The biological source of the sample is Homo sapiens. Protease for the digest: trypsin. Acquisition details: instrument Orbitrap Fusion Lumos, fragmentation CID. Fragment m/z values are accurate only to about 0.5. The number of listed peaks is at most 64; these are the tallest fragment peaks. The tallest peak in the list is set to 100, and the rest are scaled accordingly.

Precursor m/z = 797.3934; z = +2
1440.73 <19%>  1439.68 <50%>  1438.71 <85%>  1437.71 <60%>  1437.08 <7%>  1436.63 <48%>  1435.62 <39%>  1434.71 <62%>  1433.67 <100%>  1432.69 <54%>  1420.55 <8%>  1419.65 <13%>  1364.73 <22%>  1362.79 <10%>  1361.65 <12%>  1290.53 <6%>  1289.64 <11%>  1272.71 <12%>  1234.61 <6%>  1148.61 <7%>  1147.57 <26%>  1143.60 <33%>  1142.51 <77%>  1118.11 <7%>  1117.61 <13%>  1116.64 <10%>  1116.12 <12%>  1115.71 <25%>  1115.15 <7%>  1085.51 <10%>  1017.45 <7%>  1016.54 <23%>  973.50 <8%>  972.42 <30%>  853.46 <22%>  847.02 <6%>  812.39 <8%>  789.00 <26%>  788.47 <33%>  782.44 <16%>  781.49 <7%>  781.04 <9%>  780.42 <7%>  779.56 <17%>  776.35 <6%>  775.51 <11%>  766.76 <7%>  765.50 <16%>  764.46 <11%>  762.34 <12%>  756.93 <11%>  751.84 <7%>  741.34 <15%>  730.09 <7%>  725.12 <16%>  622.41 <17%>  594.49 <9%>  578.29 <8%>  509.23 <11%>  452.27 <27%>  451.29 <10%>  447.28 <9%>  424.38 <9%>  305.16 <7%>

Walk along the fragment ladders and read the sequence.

For the precursor at m/z 797.3934 in charge state 2+, the neutral mass is 1592.772 Da.

Reading the y ions from the C-terminus, with water plus a proton (19.018) as the start:
y(n) 447.28: +428.26 = a gap, left open
y(n) 578.29: +131.01 = M
y(n) 741.34: +163.05 = Y
y(n) 812.39: +71.05 = A
y(n) 972.42: +160.03 = C(+57.02)
y(n) 1085.51: +113.09 = L/I
y(n) 1142.51: +57.00 = G
Last y ion to whole peptide (MH+): 451.27 = F with the terminal +304.21

b series from the N-terminal end, starting value H+ (1.007):
b1 452.27: +451.26 = F with the terminal +304.21
b2 509.23: +56.96 = G
b3 622.41: +113.18 = L/I
b4 782.44: +160.03 = C(+57.02)
b5 853.46: +71.02 = A
b6 1016.54: +163.08 = Y
b7 1147.57: +131.03 = M
b8 1234.61: +87.04 = S
b10 1419.65: +185.04 = a gap (could be A + N, or G + Q, in either order)
What is left from the last b ion to MH+ less water: 156.12 = R

Together the steps give (+304.21)-FGLC(+57.02)AYMS[gap 185.04]R, with each open stretch written as its mass. L stands for leucine or isoleucine, which have the same mass.

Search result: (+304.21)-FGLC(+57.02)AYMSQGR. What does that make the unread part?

185.04 Da is QG, whose residues add up to 185.080.
Peptide mass: 1592.776 Da (calculated).

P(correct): 0.99
Assignments: 447.28 y4, 578.29 y5, 741.34 y6, 812.39 y7, 972.42 y8, 1085.51 y9, 1142.51 y10, 452.27 b1, 509.23 b2, 622.41 b3, 782.44 b4, 853.46 b5, 1016.54 b6, 1147.57 b7, 1234.61 b8, 1419.65 b10, 764.46 b4-18, 424.38 a1, 594.49 a3, 788.47 precursor-18^2, 973.50 y8 13C, 1017.45 b6 13C, 1143.60 y10 13C, 1148.61 b7 13C, 1420.55 b10 13C